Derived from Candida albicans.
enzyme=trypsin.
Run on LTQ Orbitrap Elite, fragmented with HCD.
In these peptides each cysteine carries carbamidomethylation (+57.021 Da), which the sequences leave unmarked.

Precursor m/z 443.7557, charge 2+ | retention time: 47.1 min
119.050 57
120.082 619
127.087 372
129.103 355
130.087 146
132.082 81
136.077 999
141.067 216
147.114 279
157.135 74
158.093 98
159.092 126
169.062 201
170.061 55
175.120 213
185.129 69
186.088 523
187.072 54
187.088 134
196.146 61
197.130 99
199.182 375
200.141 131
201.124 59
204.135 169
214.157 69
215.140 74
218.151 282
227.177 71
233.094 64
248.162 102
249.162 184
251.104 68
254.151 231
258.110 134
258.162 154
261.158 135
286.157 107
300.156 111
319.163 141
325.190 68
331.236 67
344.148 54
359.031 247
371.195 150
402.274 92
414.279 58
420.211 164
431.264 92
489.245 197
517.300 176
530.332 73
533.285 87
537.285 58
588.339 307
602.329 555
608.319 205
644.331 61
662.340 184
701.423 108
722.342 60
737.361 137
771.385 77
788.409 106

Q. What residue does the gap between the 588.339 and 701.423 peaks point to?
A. The distance between the peaks is 113.084, which fits the residue mass of leucine or isoleucine (L/I), 113.084.

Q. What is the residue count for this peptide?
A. Residue count: 9.

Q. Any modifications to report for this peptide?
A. The answer is no.

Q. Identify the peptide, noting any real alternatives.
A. ANIADAIAK 99%

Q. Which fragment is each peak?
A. 129.103 [y1-H2O], 130.087 [y1-NH3], 147.114 [y1], 158.093 [a2], 169.062 [b2-NH3], 186.088 [b2], 200.141 [y2-H2O], 201.124 [y2-NH3], 218.151 [y2], 258.110 [int. ADA], 286.157 [y6-NH3++], 300.156 [int. IAD], 331.236 [y3], 371.195 [int. IADA], 402.274 [y4], 517.300 [y5], 588.339 [y6], 701.423 [y7]

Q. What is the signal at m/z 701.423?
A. At m/z 701.423: y7, corresponding to the last 7 residues (IADAIAK), charge 1+.

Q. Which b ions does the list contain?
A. b2.